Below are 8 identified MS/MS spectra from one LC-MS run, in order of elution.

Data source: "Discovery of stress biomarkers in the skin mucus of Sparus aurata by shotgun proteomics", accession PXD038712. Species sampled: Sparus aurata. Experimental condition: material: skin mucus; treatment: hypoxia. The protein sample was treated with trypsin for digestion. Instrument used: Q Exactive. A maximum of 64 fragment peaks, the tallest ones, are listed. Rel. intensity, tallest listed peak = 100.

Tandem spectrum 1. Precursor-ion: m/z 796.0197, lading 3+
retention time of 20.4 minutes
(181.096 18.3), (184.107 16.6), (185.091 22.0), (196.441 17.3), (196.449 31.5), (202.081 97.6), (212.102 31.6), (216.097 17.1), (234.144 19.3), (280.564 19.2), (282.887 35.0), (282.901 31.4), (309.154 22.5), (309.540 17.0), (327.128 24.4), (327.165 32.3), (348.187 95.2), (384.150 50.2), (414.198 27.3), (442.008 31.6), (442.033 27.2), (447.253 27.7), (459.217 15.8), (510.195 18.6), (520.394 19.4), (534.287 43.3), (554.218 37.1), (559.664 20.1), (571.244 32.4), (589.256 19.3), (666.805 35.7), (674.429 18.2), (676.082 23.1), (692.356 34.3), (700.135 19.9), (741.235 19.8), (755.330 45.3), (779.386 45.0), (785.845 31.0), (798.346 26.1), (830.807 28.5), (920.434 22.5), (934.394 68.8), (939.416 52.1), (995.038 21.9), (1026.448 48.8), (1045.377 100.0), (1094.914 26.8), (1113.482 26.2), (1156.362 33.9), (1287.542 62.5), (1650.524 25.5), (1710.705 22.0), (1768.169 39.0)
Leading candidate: QTNGSTPSPTQSSSSC(+57.02)SSASVSNK (prob. 0.90)
Annotated peaks: 348.187 y(3) | 447.253 y(4) | 534.287 y(5) | 692.356 y(7) | 779.386 y(8) | 939.416 y(9) | 1026.448 y(10) | 1113.482 y(11) | 1287.542 y(13) | 589.256 b(6) | 798.346 y(16)-H2O²⁺ | 212.102 b(2)-H2O | 327.128 b(3)-NH3 | 384.150 b(4)-NH3 | 571.244 b(6)-H2O | 755.330 b(8)-H2O | 309.154 internal PTQ-H2O | 327.165 internal PTQ | 414.198 internal SPTQ

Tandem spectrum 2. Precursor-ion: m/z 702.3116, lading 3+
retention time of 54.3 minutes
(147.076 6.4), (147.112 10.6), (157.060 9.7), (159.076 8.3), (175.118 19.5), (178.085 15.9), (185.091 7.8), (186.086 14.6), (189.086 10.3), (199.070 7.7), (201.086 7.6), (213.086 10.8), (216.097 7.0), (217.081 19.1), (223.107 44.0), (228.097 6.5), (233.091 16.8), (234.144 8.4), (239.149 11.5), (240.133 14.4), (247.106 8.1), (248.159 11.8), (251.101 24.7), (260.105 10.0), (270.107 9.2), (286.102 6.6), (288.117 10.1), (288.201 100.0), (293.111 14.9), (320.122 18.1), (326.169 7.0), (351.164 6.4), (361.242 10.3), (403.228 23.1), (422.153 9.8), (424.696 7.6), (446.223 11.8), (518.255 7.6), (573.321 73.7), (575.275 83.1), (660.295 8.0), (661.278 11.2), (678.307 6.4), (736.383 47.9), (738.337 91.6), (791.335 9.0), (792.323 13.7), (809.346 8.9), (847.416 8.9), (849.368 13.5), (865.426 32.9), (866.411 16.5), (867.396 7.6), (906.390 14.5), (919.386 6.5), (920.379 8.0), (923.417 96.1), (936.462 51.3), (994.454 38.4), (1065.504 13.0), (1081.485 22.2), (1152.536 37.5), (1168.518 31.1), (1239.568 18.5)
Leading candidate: QKYEEMQSSAGQYGDDLR (prob. 0.99)
Annotated peaks: 175.118 y(1) | 288.201 y(2) | 403.228 y(3) | 518.255 y(4) | 575.275 y(5) | 738.337 y(6) | 923.417 y(8) | 994.454 y(9) | 1081.485 y(10) | 1168.518 y(11) | 678.307 b(5) | 809.346 b(6) | 849.368 y(7)-NH3 | 424.696 y(7)-H2O²⁺ | 906.390 y(8)-NH3 | 239.149 b(2)-H2O | 240.133 b(2)-NH3 | 660.295 b(5)-H2O | 661.278 b(5)-NH3 | 791.335 b(6)-H2O | 792.323 b(6)-NH3 | 919.386 b(7)-H2O | 920.379 b(7)-NH3 | 159.076 internal SA | 186.086 internal GQ | 216.097 internal QS | 260.105 internal MQ | 293.111 internal YE | 422.153 internal YEE

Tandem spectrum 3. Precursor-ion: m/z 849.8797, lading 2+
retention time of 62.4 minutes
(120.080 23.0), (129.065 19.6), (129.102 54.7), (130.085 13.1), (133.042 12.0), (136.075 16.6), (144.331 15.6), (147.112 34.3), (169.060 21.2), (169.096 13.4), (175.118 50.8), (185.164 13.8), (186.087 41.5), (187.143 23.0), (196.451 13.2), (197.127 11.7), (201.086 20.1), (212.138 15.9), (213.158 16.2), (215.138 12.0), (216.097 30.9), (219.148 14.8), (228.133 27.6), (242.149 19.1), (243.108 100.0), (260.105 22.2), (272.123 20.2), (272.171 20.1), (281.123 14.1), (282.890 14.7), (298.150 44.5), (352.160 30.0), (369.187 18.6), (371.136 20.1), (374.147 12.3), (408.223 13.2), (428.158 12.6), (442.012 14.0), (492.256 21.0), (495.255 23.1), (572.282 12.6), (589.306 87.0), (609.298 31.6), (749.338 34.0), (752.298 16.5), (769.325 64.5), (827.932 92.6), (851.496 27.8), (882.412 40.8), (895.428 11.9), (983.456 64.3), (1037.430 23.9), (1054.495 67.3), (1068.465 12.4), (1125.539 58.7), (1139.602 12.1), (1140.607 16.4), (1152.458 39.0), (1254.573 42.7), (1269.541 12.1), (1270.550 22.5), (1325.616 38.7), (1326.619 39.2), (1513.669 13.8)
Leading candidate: GQGMAEAATIC(+57.02)NSNFK (prob. 0.99)
Annotated peaks: 147.112 y(1) | 408.223 y(3) | 495.255 y(4) | 609.298 y(5) | 769.325 y(6) | 882.412 y(7) | 983.456 y(8) | 1054.495 y(9) | 1125.539 y(10) | 1254.573 y(11) | 1325.616 y(12) | 1513.669 y(14) | 186.087 b(2) | 243.108 b(3) | 374.147 b(4) | 129.102 y(1)-H2O | 130.085 y(1)-NH3 | 752.298 y(6)-NH3 | 169.060 b(2)-NH3 | 428.158 b(5)-NH3 | 187.143 internal TI-CO | 197.127 internal TI-H2O | 201.086 internal AE | 215.138 internal TI | 260.105 internal GMA | 272.123 internal AEA | 120.080 F immonium | 133.042 C(cam) immonium | 1326.619 y(12) iso1

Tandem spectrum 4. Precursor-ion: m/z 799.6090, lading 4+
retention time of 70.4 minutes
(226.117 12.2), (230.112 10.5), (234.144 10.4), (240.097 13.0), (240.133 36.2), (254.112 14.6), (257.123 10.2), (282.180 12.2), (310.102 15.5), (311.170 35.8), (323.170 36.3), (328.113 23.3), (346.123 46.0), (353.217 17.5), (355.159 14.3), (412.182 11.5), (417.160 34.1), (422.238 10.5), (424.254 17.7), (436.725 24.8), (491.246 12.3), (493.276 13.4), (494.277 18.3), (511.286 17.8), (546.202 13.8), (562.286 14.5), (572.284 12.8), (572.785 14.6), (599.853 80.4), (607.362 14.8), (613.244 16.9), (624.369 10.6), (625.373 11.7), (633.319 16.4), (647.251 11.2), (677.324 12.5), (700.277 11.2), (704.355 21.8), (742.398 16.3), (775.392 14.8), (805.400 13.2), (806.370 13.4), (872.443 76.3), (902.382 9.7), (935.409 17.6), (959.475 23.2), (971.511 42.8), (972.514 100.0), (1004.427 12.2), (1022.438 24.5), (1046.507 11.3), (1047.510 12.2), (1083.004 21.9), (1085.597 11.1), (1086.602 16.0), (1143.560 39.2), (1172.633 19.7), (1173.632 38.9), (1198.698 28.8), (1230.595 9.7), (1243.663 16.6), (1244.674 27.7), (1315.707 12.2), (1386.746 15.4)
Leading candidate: (+42.01)-SSEAETQQQPPQPAADEESPSSPAAAASAADK (prob. 0.90)
Annotated peaks: 491.246 y(5) | 562.286 y(6) | 633.319 y(7) | 704.355 y(8) | 775.392 y(9) | 872.443 y(10) | 436.725 y(10)²⁺ | 959.475 y(11) | 1046.507 y(12) | 1143.560 y(13) | 572.284 y(13)²⁺ | 1230.595 y(14) | 1083.004 y(23)²⁺ | 346.123 b(3) | 417.160 b(4) | 546.202 b(5) | 647.251 b(6) | 328.113 b(3)-H2O | 230.112 internal AAS | 240.133 internal PAA | 311.170 internal PAAA | 323.170 internal QPP | 355.159 internal PAAD | 613.244 internal PAADEE | 572.785 y(13)²⁺ iso1 | 1047.510 y(12) iso1

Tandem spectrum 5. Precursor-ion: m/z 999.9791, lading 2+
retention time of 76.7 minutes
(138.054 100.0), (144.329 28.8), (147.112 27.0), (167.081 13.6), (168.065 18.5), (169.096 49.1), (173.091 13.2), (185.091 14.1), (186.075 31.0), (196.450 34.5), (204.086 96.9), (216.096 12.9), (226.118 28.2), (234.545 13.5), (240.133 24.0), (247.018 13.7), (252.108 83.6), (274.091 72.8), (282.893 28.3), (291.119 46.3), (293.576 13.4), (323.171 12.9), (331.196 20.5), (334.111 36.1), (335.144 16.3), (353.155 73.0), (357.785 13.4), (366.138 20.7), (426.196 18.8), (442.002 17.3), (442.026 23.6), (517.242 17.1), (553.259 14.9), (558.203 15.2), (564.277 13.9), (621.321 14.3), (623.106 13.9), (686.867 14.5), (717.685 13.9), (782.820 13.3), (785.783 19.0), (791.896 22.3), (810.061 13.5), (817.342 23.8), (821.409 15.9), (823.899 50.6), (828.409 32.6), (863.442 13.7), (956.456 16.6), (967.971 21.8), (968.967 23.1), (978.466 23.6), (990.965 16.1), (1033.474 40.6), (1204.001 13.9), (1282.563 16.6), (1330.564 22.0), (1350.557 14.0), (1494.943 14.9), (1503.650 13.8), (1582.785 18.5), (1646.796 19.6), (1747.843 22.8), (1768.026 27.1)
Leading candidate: HNTPPM(+15.99)VLDDELTASSQK (prob. 0.90)
Annotated peaks: 147.112 y(1) | 621.321 y(6) | 863.442 y(8) | 978.466 y(9) | 1646.796 y(15) | 823.899 y(15)²⁺ | 1747.843 y(16) | 252.108 b(2) | 353.155 b(3) | 1582.785 y(15)-CH4SO | 791.896 y(15)-CH4SO²⁺ | 335.144 b(3)-H2O | 967.971 p-CH4SO²⁺ | 990.965 p-H2O²⁺

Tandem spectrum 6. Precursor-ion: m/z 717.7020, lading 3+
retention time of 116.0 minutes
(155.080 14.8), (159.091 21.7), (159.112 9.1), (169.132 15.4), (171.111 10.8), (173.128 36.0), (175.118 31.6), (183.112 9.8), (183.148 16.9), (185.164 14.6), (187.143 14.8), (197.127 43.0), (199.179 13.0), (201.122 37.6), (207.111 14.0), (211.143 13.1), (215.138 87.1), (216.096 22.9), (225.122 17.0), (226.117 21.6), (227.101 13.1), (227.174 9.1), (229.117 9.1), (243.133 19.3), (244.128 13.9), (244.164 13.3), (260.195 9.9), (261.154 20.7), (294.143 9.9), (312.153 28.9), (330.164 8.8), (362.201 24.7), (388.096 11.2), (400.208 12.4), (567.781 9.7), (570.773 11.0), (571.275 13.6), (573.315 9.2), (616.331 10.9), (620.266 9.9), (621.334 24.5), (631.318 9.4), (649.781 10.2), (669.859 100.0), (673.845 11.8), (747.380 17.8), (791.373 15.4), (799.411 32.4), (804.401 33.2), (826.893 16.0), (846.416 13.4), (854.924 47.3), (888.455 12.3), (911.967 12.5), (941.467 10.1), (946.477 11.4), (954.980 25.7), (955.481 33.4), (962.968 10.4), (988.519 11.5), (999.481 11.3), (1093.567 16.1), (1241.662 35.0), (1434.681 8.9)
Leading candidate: ELSLTNFDTQRLEEITNK (prob. 0.99)
Annotated peaks: 261.154 y(2) | 362.201 y(3) | 616.331 y(10)²⁺ | 673.845 y(11)²⁺ | 747.380 y(12)²⁺ | 804.401 y(13)²⁺ | 854.924 y(14)²⁺ | 954.980 y(16)²⁺ | 243.133 b(2) | 330.164 b(3) | 244.128 y(2)-NH3 | 846.416 y(14)-NH3²⁺ | 946.477 y(16)-NH3²⁺ | 225.122 b(2)-H2O | 312.153 b(3)-H2O | 215.138 a(2) | 955.481 y(16)²⁺ iso1

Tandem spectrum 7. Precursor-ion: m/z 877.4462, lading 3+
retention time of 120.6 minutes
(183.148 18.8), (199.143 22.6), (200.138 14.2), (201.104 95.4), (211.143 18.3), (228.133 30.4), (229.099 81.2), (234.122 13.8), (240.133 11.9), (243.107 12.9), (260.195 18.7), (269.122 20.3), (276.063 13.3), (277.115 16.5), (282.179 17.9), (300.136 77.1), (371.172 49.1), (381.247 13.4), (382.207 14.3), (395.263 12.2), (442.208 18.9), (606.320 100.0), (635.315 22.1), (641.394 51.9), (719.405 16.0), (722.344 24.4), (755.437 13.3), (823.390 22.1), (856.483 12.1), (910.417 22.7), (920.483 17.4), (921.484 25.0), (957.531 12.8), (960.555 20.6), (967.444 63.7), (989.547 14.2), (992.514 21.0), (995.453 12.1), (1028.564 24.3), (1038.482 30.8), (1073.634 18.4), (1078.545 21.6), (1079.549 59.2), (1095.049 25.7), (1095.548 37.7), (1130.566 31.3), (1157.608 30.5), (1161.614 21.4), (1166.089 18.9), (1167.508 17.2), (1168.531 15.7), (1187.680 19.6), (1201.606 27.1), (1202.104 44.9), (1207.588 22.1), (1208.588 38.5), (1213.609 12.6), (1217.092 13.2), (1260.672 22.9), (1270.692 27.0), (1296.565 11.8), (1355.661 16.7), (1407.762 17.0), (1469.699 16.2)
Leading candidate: VVAGVLHLGNINFEEAGSTSGGC(+57.02)TIK (prob. 0.99)
Annotated peaks: 260.195 y(2) | 635.315 y(6) | 722.344 y(7) | 823.390 y(8) | 910.417 y(9) | 967.444 y(10) | 1038.482 y(11) | 1296.565 y(13) | 199.143 b(2) | 960.555 b(10) | 1073.634 b(11) | 1187.680 b(12) | 1207.588 y(24)-H2O²⁺
Probable co-eluting peptide: PMAAAGANQYTFHLEATTNPGNLIK, charge 3, m/z 877.44; its peaks: 229.099 b(2) | 300.136 b(3) | 371.172 b(4) | 442.208 b(5) | 641.394 y(6) | 755.437 y(7) | 856.483 y(8) | 957.531 y(9) | 1028.564 y(10) | 1157.608 y(11) | 1270.692 y(12)

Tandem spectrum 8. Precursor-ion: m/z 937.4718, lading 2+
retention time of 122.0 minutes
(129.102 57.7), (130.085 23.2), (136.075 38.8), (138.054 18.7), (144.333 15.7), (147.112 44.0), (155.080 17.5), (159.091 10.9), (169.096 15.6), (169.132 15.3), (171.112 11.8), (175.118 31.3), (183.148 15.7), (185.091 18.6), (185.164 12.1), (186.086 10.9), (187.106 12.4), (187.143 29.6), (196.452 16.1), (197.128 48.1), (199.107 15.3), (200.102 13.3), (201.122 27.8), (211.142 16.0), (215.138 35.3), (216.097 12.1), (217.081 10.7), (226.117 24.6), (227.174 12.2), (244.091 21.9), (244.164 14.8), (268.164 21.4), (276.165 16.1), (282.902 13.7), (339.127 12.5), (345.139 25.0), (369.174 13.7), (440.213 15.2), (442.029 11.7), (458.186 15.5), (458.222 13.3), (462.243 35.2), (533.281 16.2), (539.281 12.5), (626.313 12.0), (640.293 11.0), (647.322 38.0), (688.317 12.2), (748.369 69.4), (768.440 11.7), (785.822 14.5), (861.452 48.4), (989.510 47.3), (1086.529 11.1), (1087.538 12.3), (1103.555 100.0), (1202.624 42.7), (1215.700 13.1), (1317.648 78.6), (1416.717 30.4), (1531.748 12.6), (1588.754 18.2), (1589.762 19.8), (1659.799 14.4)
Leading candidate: LTAGDVDVNQLTNAWTR (prob. 0.99)
Annotated peaks: 175.118 y(1) | 276.165 y(2) | 462.243 y(3) | 533.281 y(4) | 647.322 y(5) | 748.369 y(6) | 861.452 y(7) | 989.510 y(8) | 1103.555 y(9) | 1202.624 y(10) | 1317.648 y(11) | 1416.717 y(12) | 1531.748 y(13) | 1588.754 y(14) | 1659.799 y(15) | 215.138 b(2) | 458.222 b(5) | 1086.529 y(9)-NH3 | 197.128 b(2)-H2O | 268.164 b(3)-H2O | 440.213 b(5)-H2O | 539.281 b(6)-H2O | 187.143 a(2) | 186.086 internal NA | 216.097 internal TN | 244.091 internal AGD | 345.139 internal TAGD | 159.091 W immonium | 1087.538 y(9)-NH3 iso1 | 1589.762 y(14) iso1